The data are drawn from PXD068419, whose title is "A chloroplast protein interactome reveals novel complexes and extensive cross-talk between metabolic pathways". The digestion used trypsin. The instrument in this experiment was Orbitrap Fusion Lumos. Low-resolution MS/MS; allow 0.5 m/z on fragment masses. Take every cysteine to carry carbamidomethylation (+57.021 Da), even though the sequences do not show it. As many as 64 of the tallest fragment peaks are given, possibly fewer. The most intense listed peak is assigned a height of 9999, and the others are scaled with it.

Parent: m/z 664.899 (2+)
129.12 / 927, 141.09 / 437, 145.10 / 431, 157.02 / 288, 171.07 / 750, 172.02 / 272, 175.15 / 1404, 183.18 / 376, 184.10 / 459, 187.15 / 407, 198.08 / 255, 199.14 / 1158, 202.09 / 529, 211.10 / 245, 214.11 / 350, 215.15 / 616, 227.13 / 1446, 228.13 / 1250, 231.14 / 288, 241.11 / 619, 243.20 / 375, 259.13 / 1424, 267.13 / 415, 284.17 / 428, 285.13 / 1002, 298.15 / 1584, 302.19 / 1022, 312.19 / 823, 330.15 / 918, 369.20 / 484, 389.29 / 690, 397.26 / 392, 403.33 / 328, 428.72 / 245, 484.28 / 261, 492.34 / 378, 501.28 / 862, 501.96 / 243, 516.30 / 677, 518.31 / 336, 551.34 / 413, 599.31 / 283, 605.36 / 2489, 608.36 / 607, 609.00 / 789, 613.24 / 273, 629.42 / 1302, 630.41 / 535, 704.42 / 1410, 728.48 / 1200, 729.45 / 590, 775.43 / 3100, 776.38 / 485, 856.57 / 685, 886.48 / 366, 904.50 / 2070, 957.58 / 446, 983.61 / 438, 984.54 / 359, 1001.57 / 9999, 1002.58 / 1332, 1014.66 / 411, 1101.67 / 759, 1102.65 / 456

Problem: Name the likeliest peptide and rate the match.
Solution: INSGTKVILLDR (confidence 99%)

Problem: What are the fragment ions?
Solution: y_1-H2O = 157.02; y_1 = 175.15; b_2-NH3 = 211.10; b_2 = 228.13; b_3-NH3 = 298.15; y_3 = 403.33; y_4 = 516.30; y_10^2 = 551.34; y_11^2 = 608.36; y_5 = 629.42; y_5+i = 630.41; y_6 = 728.48; y_6+i = 729.45; y_7 = 856.57; y_8 = 957.58; y_9 = 1014.66; y_10 = 1101.67; y_10+i = 1102.65